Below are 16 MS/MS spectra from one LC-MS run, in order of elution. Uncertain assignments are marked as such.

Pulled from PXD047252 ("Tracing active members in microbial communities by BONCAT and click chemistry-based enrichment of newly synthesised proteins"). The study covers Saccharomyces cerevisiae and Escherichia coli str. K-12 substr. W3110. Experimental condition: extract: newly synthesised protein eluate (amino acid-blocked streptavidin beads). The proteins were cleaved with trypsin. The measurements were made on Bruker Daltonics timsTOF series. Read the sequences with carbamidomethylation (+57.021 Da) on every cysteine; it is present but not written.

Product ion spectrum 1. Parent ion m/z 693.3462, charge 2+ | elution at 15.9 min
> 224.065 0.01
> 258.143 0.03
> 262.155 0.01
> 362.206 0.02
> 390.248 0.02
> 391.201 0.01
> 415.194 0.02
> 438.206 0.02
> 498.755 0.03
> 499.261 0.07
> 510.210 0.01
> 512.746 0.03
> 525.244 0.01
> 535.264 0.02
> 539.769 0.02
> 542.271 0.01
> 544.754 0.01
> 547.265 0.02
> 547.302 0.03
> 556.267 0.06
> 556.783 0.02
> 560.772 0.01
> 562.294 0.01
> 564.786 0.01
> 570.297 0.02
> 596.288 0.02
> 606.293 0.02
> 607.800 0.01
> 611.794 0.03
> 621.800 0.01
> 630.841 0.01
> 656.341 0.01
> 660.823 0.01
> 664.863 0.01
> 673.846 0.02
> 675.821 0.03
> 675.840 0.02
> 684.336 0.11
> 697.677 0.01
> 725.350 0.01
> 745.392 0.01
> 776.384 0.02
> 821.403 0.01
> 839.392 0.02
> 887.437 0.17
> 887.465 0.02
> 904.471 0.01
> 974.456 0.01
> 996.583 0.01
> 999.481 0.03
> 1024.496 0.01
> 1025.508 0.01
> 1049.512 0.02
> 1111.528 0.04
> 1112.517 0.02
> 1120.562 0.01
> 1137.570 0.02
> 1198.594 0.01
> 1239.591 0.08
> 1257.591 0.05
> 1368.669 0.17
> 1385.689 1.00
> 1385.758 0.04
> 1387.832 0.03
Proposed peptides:
1) TFAARPQDHSQK	very high, 99%
Theoretical neutral mass: 1384.6848 Da; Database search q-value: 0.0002
What each peak is: 362.206 (y3), 499.261 (y4), 839.392 (y7), 1137.570 (y10), 391.201 (b4), 547.302 (b5), 887.437 (b8), 1024.496 (b9), 512.746 (b9^2), 1111.528 (b10), 556.267 (b10^2), 1239.591 (b11), 258.143 (y2-NH3), 596.288 (y5-H2O), 821.403 (y7-H2O), 1049.512 (y9-NH3), 1120.562 (y10-NH3), 560.772 (y10-NH3^2), 547.265 (b10-H2O^2), 611.794 (b11-NH3^2), 684.336 (parent-H2O^2), 1385.689 (parent), 1025.508 (b9 M+1)

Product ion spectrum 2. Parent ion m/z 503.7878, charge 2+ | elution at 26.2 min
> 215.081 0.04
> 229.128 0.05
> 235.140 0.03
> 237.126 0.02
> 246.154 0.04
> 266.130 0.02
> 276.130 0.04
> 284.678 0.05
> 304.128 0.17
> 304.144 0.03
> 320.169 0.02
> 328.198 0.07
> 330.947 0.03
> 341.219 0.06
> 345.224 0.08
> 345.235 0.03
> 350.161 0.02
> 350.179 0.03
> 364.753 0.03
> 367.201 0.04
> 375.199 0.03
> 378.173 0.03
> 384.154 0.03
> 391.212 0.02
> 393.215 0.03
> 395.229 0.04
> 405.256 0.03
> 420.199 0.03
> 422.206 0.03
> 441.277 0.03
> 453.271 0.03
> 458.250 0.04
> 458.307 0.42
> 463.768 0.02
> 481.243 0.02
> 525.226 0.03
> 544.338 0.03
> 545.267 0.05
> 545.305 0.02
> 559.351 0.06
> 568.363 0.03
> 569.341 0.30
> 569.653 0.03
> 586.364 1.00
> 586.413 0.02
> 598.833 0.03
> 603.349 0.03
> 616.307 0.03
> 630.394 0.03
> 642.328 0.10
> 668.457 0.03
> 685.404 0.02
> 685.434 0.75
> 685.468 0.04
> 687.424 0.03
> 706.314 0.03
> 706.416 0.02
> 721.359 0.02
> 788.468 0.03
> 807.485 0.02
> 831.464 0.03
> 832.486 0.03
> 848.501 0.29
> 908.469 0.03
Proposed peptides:
1) GTYVQIVAR	very high, 99%
Theoretical neutral mass: 1005.5607 Da; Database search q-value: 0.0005
What each peak is: 246.154 (y2), 345.224 (y3), 458.307 (y4), 586.364 (y5), 685.434 (y6), 848.501 (y7), 229.128 (y2-NH3), 328.198 (y3-NH3), 441.277 (y4-NH3), 569.341 (y5-NH3), 831.464 (y7-NH3), 304.128 (b3-H2O), 341.219 (internal-VQI)

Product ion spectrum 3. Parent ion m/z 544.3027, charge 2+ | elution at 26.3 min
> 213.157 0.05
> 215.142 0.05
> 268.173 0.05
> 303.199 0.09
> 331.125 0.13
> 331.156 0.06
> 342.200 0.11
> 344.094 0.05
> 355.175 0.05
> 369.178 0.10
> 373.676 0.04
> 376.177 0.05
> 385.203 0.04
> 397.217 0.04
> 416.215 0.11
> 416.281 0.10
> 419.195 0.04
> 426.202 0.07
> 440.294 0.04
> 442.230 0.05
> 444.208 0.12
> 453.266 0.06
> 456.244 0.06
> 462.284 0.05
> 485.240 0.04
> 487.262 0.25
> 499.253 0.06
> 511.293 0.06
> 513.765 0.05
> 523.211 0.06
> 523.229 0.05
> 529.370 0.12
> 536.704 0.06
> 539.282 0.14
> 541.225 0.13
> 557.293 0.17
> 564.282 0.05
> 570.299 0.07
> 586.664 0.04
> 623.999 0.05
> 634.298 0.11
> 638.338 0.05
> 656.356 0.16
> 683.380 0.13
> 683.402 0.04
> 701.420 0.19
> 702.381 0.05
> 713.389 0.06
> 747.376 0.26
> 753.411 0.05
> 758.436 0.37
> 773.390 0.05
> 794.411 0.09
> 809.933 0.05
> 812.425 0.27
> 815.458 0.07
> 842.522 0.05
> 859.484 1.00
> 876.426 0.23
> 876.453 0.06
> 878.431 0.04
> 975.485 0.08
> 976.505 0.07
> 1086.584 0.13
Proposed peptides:
1) EVTGGDILVGK	very high, 99%
Theoretical neutral mass: 1086.5921 Da; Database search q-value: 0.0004
What each peak is: 303.199 (y3), 416.281 (y4), 529.370 (y5), 701.420 (y7), 758.436 (y8), 859.484 (y9), 444.208 (b5), 683.402 (y7-H2O), 369.178 (b4-H2O), 426.202 (b5-H2O), 541.225 (b6-H2O), 416.215 (a5), 331.125 (internal-TGGD), 342.200 (internal-DIL)

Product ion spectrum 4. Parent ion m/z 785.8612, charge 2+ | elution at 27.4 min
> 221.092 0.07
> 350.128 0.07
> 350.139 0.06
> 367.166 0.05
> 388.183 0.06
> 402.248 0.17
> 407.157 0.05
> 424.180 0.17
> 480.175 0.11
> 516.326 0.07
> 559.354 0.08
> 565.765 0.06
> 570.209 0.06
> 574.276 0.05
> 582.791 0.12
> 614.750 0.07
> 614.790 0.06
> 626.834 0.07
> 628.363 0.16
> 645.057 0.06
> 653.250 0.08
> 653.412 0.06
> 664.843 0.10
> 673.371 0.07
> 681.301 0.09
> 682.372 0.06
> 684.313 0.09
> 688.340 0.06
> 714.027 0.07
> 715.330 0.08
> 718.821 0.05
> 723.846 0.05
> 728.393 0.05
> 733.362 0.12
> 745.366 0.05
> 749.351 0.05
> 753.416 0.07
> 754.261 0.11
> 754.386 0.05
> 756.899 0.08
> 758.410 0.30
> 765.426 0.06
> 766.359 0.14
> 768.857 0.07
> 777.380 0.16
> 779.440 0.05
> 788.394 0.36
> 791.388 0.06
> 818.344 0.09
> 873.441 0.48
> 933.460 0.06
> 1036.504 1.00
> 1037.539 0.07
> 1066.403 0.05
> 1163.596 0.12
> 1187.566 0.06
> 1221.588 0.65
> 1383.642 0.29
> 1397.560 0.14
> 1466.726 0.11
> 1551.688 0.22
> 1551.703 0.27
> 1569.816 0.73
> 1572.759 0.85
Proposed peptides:
1) DAYGQYDENLVQR	very high, 99%
Theoretical neutral mass: 1569.7059 Da; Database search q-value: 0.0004
What each peak is: 402.248 (y3), 758.410 (y6), 873.441 (y7), 1036.504 (y8), 582.791 (y9^2), 1221.588 (y10), 350.139 (b3), 407.157 (b4), 574.276 (y9-NH3^2), 684.313 (y11-NH3^2)

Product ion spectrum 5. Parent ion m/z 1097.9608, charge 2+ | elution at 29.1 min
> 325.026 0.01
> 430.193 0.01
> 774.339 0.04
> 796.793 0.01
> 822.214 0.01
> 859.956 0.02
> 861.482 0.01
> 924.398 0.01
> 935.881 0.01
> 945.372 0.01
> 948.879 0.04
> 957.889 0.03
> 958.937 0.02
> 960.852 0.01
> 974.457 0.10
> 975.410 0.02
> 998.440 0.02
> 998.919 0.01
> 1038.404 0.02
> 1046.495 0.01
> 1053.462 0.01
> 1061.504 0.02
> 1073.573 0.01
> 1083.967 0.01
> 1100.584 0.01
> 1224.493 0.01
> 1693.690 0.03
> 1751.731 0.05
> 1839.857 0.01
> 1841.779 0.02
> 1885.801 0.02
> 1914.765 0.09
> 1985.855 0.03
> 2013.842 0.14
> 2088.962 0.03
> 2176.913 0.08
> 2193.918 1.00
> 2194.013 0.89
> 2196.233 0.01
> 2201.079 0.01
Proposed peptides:
1) MKDGENVTVSCAEGDTGYVY	moderate, 80%
What each peak is: 774.339 (b7), 974.457 (b9), 1061.504 (b10), 1751.731 (b17), 1914.765 (b18), 957.889 (b18^2), 2013.842 (b19), 948.879 (b18-H2O^2), 998.919 (b19-NH3^2), 1985.855 (a19)

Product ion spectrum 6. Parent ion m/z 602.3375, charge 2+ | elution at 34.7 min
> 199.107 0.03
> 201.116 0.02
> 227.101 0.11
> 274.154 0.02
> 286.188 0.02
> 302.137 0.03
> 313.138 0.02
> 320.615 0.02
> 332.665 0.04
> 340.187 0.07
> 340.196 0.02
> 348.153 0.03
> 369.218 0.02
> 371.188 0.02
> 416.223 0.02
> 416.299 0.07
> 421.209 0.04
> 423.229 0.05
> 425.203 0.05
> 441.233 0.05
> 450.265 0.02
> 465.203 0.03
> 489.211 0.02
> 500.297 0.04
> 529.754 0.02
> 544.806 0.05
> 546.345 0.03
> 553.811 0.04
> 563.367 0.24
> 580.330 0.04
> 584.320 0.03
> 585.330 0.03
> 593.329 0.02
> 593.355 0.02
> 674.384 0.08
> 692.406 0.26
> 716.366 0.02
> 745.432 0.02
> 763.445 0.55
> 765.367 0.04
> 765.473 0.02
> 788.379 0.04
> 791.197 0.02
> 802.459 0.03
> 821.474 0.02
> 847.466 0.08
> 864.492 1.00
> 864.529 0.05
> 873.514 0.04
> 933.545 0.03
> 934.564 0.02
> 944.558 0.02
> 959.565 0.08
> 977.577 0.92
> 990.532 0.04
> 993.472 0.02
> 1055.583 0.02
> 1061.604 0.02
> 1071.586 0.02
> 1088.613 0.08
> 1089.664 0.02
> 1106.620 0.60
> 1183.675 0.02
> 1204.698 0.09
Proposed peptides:
1) PELTAEFIKR	very high, 99%
Theoretical neutral mass: 1202.6659 Da; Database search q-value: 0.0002
What each peak is: 416.299 (y3), 563.367 (y4), 692.406 (y5), 763.445 (y6), 864.492 (y7), 977.577 (y8), 1106.620 (y9), 553.811 (y9^2), 227.101 (b2), 340.187 (b3), 441.233 (b4), 788.379 (b7), 286.188 (y2-NH3), 546.345 (y4-NH3), 745.432 (y6-H2O), 847.466 (y7-NH3), 959.565 (y8-H2O), 1088.613 (y9-H2O), 544.806 (y9-H2O^2), 423.229 (b4-H2O), 199.107 (a2), 593.329 (parent-H2O^2), 302.137 (internal-TAE), 348.153 (internal-AEF)

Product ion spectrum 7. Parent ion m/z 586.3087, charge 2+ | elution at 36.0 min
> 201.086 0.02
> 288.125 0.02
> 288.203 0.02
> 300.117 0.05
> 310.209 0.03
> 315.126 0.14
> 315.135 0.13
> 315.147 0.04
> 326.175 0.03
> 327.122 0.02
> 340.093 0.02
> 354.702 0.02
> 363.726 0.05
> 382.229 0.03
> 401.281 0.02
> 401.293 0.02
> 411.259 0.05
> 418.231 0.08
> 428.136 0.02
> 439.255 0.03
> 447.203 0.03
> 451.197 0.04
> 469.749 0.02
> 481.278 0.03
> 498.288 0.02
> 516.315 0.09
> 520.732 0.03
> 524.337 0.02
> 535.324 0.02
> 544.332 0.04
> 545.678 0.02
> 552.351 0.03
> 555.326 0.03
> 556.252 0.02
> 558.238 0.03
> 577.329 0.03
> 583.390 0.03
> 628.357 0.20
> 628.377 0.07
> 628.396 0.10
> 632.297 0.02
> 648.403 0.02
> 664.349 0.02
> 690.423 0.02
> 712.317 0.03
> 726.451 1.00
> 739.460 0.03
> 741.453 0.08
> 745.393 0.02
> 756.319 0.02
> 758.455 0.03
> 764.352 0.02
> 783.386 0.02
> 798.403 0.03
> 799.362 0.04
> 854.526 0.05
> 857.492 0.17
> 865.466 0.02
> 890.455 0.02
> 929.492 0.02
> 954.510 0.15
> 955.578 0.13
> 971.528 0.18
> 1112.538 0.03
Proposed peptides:
1) AENMPIDILR	very high, 99%
Theoretical neutral mass: 1170.6067 Da; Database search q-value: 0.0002
What each peak is: 288.203 (y2), 401.293 (y3), 516.315 (y4), 726.451 (y6), 363.726 (y6^2), 857.492 (y7), 971.528 (y8), 201.086 (b2), 315.126 (b3), 954.510 (y8-NH3), 439.255 (internal-PIDI)

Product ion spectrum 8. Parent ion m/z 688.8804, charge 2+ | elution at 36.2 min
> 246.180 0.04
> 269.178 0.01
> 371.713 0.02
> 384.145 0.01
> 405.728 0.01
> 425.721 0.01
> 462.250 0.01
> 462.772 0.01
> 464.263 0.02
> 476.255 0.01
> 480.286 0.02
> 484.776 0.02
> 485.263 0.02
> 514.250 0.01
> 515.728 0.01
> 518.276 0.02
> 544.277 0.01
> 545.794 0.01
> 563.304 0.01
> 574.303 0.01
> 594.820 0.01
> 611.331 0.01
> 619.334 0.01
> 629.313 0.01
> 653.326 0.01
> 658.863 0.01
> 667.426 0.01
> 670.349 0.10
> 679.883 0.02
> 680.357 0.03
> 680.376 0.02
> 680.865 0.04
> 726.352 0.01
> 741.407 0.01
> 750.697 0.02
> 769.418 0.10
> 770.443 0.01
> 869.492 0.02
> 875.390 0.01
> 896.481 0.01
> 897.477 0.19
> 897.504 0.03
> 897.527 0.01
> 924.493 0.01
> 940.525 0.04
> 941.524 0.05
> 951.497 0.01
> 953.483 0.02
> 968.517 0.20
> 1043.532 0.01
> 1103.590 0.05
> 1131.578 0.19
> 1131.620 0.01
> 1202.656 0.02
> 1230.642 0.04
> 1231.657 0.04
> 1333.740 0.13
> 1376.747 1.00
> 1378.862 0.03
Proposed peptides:
1) (carb)-ILREDVQAYVK	moderate, 70%
What each peak is: 246.180 (y2), 480.286 (y4), 670.349 (b5), 769.418 (b6), 897.477 (b7), 968.517 (b8), 1131.578 (b9), 1230.642 (b10), 1202.656 (y10-H2O), 653.326 (b5-NH3), 476.255 (b8-NH3^2), 940.525 (a8), 1103.590 (a9), 679.883 (parent-H2O^2), 680.376 (parent-NH3^2), 1376.747 (parent)

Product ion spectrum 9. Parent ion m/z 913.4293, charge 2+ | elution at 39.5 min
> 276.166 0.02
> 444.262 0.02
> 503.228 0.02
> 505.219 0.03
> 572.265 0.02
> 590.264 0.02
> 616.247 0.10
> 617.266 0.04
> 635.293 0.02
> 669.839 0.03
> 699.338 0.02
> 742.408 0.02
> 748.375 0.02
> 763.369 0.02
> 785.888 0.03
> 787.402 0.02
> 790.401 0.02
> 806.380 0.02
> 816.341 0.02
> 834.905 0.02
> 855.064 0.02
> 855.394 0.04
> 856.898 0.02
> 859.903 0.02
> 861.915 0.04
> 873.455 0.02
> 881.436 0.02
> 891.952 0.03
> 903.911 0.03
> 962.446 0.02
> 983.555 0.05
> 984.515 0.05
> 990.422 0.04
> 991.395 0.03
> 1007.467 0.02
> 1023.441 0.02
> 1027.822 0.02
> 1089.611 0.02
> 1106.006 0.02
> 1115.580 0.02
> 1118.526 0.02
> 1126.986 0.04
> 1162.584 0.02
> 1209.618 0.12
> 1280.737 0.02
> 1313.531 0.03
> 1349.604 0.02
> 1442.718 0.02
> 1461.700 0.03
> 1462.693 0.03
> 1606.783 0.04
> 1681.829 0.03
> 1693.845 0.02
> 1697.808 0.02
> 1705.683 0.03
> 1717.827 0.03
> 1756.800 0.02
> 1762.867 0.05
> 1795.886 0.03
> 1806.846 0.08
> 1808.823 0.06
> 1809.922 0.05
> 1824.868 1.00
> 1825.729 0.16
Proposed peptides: unidentified

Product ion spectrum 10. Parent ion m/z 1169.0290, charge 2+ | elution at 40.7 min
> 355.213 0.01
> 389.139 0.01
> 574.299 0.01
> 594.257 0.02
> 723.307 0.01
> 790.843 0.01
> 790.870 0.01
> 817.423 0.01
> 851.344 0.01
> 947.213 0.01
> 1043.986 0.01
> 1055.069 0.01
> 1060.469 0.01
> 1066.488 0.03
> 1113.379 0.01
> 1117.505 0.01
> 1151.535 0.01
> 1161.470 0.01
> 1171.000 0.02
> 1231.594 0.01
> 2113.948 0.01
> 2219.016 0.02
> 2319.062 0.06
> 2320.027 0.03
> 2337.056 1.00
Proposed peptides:
1) FGSSISGSHVAIDDIEGAWNSST	low, 60%
What each peak is: 594.257 (y5), 851.344 (y8), 2113.948 (b21-NH3), 2337.056 (parent)

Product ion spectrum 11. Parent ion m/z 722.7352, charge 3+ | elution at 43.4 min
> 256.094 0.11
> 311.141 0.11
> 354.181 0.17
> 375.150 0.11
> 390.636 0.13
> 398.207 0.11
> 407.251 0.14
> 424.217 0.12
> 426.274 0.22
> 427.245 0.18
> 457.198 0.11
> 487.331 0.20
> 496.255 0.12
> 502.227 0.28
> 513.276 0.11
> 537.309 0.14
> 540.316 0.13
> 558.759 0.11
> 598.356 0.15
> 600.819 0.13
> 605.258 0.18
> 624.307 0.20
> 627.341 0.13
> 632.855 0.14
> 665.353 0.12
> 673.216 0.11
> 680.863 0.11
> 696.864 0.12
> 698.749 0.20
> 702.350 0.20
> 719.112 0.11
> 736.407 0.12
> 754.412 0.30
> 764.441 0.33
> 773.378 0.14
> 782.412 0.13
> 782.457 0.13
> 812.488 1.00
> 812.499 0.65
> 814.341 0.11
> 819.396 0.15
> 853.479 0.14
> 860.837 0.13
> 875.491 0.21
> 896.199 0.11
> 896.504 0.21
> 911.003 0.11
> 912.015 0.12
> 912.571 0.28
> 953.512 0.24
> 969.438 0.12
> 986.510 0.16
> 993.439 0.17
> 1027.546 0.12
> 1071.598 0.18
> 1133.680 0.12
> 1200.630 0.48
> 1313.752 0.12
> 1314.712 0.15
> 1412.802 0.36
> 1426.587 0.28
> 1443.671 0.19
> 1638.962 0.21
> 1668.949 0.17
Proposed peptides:
1) EAAGAQLLVLECVPVELAKR	high, 90%
Theoretical neutral mass: 2165.1878 Da; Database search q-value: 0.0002
What each peak is: 487.331 (y4), 812.499 (y7), 1071.598 (y9), 1200.630 (y10), 600.819 (y10^2), 1412.802 (y12), 1638.962 (y14), 754.412 (b8), 853.479 (b9), 598.356 (y5-H2O), 875.491 (y15-NH3^2), 911.003 (y16-NH3^2), 311.141 (b4-H2O), 624.307 (b7-NH3), 736.407 (b8-H2O), 426.274 (internal-AQLL)

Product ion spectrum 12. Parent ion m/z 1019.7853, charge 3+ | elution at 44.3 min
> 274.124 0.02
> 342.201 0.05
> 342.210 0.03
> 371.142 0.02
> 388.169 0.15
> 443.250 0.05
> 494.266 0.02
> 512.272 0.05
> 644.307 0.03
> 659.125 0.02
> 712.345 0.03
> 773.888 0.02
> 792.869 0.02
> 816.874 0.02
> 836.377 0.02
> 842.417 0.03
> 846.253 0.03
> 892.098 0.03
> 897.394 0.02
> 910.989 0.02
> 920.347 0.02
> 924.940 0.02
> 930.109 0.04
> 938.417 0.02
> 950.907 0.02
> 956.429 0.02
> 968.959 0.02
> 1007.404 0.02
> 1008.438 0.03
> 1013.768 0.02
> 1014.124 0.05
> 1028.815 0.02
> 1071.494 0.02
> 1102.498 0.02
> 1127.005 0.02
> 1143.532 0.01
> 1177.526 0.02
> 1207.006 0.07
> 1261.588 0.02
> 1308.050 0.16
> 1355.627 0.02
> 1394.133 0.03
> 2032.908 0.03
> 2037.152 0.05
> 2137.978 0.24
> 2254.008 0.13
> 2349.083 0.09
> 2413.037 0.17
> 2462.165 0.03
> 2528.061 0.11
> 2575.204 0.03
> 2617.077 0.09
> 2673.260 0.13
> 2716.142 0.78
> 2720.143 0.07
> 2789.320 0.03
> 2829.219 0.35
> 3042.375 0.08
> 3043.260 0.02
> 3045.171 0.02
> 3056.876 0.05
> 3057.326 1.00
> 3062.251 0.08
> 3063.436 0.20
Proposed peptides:
1) DLITSDCDPYDSEFITGERTSEGFFR	high, 90%
Theoretical neutral mass: 3056.3346 Da; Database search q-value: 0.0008
What each peak is: 773.888 (y13^2), 2137.978 (y18), 1127.005 (y19^2), 2413.037 (y20), 2528.061 (y21), 1308.050 (y22^2), 2716.142 (y23), 2829.219 (y24), 342.201 (b3), 443.250 (b4), 512.272 (b5-H2O), 3057.326 (parent)

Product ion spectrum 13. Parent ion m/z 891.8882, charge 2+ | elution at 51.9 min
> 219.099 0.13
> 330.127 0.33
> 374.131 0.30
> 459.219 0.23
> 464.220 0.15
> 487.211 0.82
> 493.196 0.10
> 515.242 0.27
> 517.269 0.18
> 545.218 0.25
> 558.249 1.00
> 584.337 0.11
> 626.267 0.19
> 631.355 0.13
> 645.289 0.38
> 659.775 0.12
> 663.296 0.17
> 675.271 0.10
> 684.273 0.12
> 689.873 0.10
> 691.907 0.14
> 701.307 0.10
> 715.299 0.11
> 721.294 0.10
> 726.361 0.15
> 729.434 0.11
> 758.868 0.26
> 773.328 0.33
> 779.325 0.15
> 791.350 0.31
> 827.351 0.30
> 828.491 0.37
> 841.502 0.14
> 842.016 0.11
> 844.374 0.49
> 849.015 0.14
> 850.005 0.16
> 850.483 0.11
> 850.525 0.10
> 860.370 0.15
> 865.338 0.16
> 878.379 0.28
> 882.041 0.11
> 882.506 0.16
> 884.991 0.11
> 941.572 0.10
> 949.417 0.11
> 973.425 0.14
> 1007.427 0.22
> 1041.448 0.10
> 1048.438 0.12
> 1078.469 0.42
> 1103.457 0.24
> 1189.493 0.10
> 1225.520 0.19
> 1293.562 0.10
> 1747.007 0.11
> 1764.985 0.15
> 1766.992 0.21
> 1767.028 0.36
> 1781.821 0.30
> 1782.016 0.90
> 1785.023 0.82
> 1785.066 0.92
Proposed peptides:
1) (carb)-SQDLASQAEESFVEAE	high, 90%
Theoretical neutral mass: 1781.7592 Da; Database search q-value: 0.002
What each peak is: 219.099 (y2), 1225.520 (y11), 374.131 (b3), 487.211 (b4), 558.249 (b5), 645.289 (b6), 773.328 (b7), 844.374 (b8), 973.425 (b9), 1189.493 (b11), 330.127 (y3-H2O), 663.296 (y6-H2O), 827.351 (b8-NH3), 459.219 (a4)

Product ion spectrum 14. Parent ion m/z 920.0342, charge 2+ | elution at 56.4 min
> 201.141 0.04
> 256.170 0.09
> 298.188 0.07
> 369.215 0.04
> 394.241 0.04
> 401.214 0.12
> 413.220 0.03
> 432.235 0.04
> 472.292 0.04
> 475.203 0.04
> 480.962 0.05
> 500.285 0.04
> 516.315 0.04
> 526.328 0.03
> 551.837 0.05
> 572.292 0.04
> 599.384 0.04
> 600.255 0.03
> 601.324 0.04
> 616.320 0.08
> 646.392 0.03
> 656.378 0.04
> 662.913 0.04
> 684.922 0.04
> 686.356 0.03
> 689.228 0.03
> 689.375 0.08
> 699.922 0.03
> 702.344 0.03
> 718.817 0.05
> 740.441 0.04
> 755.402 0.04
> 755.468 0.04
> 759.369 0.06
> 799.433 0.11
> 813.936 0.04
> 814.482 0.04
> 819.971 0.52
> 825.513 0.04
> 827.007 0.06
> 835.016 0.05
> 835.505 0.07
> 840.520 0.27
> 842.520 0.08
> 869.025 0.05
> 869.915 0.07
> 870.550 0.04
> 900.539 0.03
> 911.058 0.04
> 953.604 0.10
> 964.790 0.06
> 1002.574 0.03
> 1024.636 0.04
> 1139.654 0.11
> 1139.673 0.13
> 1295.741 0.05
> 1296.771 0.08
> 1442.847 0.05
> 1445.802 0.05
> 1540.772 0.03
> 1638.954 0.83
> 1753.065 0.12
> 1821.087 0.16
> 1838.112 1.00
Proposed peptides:
1) SIPVFGVDALPEALALVK	moderate, 80%
What each peak is: 840.520 (y8), 953.604 (y9), 1024.636 (y10), 1139.673 (y11), 1295.741 (y13), 1442.847 (y14), 1638.954 (y16), 819.971 (y16^2), 601.324 (b6), 500.285 (internal-PVFGV)

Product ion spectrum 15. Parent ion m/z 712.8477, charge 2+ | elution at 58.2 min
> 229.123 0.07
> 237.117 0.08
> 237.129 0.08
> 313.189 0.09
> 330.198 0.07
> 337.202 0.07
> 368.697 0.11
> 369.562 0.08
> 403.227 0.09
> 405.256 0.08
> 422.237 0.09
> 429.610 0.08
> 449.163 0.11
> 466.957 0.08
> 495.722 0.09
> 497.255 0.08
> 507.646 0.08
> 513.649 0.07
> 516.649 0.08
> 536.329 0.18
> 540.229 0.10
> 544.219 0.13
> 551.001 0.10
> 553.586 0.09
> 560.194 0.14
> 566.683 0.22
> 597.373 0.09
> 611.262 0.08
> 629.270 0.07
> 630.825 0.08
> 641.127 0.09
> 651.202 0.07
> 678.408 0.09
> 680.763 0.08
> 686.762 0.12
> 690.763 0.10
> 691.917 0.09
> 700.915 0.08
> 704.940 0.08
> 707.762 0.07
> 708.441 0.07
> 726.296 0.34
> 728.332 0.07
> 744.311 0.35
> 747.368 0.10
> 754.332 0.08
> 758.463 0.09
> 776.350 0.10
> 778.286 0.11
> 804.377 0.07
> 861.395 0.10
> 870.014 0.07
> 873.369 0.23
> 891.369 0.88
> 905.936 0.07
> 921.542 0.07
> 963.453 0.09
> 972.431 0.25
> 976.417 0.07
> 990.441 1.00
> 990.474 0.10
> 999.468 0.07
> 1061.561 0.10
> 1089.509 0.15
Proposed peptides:
1) EALEDADFVVVAF	high, 85%
Theoretical neutral mass: 1423.6871 Da; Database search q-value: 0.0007
What each peak is: 629.270 (b6), 744.311 (b7), 891.369 (b8), 990.441 (b9), 1089.509 (b10), 540.229 (b5-H2O), 611.262 (b6-H2O), 726.296 (b7-H2O), 873.369 (b8-H2O), 972.431 (b9-H2O), 449.163 (internal-DADF)

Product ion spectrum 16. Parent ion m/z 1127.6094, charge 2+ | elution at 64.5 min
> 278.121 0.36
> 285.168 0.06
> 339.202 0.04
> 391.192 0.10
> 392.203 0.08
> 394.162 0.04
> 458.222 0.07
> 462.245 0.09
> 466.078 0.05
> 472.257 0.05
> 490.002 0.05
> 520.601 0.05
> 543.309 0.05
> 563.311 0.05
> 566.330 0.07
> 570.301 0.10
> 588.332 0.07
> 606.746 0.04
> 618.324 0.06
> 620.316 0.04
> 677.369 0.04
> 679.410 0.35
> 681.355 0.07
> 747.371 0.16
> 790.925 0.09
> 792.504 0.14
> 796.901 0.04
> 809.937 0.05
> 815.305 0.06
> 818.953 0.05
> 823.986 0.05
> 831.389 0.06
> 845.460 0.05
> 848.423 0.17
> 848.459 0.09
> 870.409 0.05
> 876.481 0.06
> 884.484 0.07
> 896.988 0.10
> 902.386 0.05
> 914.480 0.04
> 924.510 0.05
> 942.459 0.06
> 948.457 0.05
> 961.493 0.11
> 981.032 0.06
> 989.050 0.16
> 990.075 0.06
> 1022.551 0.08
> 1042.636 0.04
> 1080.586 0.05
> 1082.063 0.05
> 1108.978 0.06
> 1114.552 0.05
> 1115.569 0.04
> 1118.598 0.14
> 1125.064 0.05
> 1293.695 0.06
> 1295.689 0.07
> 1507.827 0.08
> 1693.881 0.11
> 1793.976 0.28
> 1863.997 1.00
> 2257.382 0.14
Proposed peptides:
1) GQVPALLLDDGTLLTEGVAIMQ	high, 90%
Theoretical neutral mass: 2253.1926 Da; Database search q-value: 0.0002
What each peak is: 278.121 (y2), 462.245 (y4), 618.324 (y6), 747.371 (y7), 848.423 (y8), 961.493 (y9), 566.330 (b6), 679.410 (b7), 792.504 (b8), 1022.551 (b10), 1293.695 (b13), 1507.827 (b15), 1693.881 (b17), 1863.997 (b19), 831.389 (y8-NH3), 1118.598 (parent-H2O^2)